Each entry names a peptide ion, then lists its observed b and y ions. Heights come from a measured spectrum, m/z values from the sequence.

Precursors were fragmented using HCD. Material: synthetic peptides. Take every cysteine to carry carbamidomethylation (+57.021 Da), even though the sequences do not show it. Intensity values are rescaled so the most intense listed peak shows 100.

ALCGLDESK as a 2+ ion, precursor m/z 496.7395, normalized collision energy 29
(147.1128,3) <y1>; (185.1284,23) <b2>; (234.1448,14) <y2>; (345.1591,8) <b3>; (363.1874,8) <y3>; (402.1806,2) <b4>
(404.6789,43) <y7^2>; (461.2209,10) <y8^2>; (478.2144,14) <y4>; (591.2985,8) <y5>; (648.3199,56) <y6>; (808.3505,100) <y7>
(921.4346,2) <y8>

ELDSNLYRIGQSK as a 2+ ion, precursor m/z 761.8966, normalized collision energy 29
(147.1128,21) <y1>; (234.1448,58) <y2>; (243.1339,21) <b2>; (358.1609,11) <b3>; (362.2034,5) <y3>; (419.2249,47) <y4>
(445.1929,5) <b4>; (532.3090,26) <y5>; (539.8038,11) <y9^2>; (559.2358,11) <b5>; (583.3198,100) <y10^2>; (640.8333,68) <y11^2>
(672.3199,11) <b6>; (688.4100,42) <y6>; (688.8439,5) <b12^2>; (697.3754,37) <y12^2>; (851.4734,68) <y7>; (964.5574,32) <y8>
(991.4843,21) <b8>; (1078.6003,21) <y9>; (1104.5684,16) <b9>; (1161.5898,11) <b10>; (1165.6324,26) <y10>; (1280.6593,42) <y11>
(1289.6484,21) <b11>; (1376.6804,11) <b12>

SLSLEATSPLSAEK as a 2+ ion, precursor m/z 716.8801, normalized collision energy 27
(147.1128,6) <y1>; (201.1234,59) <b2>; (276.1554,5) <y2>; (288.1554,38) <b3>; (347.1925,8) <y3>; (401.2395,5) <b4>
(434.2245,14) <y4>; (516.7640,2) <y10^2>; (530.2820,11) <b5>; (547.3086,1) <y5>; (573.3060,4) <y11^2>; (601.3192,5) <b6>
(616.8221,3) <y12^2>; (644.3614,46) <y6>; (702.3668,3) <b7>; (731.3934,52) <y7>; (789.3989,1) <b8>; (832.4411,73) <y8>
(886.4517,2) <b9>; (903.4782,100) <y9>; (1032.5208,84) <y10>; (1145.6049,20) <y11>; (1232.6368,37) <y12>